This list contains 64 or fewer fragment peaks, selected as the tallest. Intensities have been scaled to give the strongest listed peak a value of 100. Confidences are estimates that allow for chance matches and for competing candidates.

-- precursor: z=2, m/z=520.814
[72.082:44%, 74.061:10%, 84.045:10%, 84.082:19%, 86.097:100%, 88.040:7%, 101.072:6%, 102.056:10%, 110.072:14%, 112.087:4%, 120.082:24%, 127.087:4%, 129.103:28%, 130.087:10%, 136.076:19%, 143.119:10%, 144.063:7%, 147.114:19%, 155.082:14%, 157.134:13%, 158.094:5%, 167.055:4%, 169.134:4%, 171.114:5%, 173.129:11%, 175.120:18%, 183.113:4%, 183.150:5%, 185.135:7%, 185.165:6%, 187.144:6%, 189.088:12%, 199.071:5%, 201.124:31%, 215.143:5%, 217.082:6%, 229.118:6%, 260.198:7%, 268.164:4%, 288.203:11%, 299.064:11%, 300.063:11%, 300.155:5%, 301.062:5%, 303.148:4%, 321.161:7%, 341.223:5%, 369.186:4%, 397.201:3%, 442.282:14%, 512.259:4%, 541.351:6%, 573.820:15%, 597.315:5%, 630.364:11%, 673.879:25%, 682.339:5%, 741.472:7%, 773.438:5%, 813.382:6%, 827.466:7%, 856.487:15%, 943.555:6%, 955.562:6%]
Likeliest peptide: no reliable match

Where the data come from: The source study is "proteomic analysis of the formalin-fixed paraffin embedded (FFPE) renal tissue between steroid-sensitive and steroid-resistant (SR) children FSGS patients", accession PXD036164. organism=Homo sapiens. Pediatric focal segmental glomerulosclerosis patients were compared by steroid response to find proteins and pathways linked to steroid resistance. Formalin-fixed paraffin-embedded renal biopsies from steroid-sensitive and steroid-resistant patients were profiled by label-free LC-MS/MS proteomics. Recorded for this sample: material: kidney biopsy, formalin-fixed paraffin-embedded; clinical group: focal segmental glomerulosclerosis (children). Cleavage enzyme: trypsin. MS2 spectra: HCD, acquired on Q Exactive HF.